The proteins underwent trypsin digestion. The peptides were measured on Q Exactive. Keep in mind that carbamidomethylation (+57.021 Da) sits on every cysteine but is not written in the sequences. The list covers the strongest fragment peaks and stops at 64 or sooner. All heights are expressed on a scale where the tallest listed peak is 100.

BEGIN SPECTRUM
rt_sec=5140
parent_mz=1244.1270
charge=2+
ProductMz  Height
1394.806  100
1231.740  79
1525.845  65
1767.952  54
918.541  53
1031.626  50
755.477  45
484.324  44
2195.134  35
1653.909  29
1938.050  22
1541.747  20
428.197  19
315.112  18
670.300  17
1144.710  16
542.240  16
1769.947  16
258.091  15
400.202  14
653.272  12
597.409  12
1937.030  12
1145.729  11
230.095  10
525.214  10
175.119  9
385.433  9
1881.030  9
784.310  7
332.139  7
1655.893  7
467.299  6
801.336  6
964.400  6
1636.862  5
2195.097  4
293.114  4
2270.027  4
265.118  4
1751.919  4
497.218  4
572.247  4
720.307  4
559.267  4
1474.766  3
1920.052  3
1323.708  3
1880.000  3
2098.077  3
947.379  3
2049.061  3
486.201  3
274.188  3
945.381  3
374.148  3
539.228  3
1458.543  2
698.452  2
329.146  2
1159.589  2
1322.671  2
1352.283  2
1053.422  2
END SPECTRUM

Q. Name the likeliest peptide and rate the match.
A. YEPCGLNQMYSLLYGTLPIVR (0.99)

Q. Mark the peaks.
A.
y12	1394.806
y11	1231.740
y13	1525.845
y15	1767.952
y8	918.541
y9	1031.626
y7	755.477
y4	484.324
y19	2195.134
y14	1653.909
y17	1938.050
int PCGL	428.197
int PCG	315.112
int PCGLNQ	670.300
y10	1144.710
int PCGLN	542.240
int PC	258.091
y5	597.409
int PC-CO	230.095
y1	175.119
y16	1881.030
y4-NH3	467.299
b2	293.114
a2	265.118
b6	720.307
y17-H2O	1920.052
y18	2098.077
y2	274.188
b8-NH3	945.381
int NQM	374.148
y6	698.452

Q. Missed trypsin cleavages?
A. No site was missed.

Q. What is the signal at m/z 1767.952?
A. The ion observed at m/z 1767.952 is y15. It represents the last 15 residues (NQMYSLLYGTLPIVR), charge 1+.

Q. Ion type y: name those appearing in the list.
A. y1, y2, y4, y5, y6, y7, y8, y9, y10, y11, y12, y13, y14, y15, y16, y17, y18 and y19.

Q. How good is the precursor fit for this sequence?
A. We calculate m/z 1244.1242, so the error is +2.3 ppm.